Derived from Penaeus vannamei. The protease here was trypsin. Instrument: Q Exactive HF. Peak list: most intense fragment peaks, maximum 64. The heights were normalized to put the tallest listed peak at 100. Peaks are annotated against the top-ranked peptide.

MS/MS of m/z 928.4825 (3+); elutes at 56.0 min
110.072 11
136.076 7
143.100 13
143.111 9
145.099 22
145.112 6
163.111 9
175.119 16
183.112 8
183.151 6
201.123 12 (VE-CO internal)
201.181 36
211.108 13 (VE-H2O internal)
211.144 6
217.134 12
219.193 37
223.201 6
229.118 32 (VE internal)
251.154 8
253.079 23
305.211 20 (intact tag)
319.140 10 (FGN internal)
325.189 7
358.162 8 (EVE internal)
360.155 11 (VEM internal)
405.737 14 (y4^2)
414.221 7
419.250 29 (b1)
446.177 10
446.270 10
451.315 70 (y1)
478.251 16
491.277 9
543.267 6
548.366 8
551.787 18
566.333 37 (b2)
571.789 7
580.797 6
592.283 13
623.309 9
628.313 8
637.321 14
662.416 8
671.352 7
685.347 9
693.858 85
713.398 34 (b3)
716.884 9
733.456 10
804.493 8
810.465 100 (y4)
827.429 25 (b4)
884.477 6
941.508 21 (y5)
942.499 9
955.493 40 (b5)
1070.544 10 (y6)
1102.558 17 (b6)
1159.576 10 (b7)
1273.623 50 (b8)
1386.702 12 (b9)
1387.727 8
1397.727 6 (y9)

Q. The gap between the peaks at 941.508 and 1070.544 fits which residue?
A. The gap amounts to 129.036; the matching residue is glutamate (E) at residue mass 129.043.

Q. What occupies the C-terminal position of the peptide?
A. Lysine, written K.

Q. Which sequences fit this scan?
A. (itraq8)-NFFNQFGNIVEVEMPFDK(itraq8) (prob. 0.99)

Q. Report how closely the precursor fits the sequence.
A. Against the calculated m/z of 928.4823, the error is +0.2 ppm.

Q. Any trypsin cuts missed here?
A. It has none.

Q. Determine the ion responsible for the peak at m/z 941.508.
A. m/z 941.508 corresponds to y5, i.e. the last 5 residues (MPFDK), charge 1+.